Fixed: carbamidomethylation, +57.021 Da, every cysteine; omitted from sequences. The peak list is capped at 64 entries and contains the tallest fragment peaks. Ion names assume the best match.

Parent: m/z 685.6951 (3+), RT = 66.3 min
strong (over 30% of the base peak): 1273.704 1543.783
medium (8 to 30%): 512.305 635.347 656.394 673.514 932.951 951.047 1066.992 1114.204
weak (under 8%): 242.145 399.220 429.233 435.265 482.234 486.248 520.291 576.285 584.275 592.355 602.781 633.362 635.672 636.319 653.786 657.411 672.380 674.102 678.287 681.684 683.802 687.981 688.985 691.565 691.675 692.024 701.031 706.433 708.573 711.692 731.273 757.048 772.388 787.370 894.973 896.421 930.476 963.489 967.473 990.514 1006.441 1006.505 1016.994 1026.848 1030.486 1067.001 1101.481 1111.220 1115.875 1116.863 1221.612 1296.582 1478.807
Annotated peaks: y4 = 520.291, y5 +I = 633.362, y8 +DEI = 990.514, y13 = 1543.783, y13(2+) = 772.388, b4 = 399.220, b5 +I = 512.305
Sequence: IVDAIPVNENDEIIIMTR
Certainty: about even
Alternatives: none close

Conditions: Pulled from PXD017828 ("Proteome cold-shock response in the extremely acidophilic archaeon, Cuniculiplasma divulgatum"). Species of origin: Cuniculiplasma divulgatum. Digestion of the proteins employed trypsin.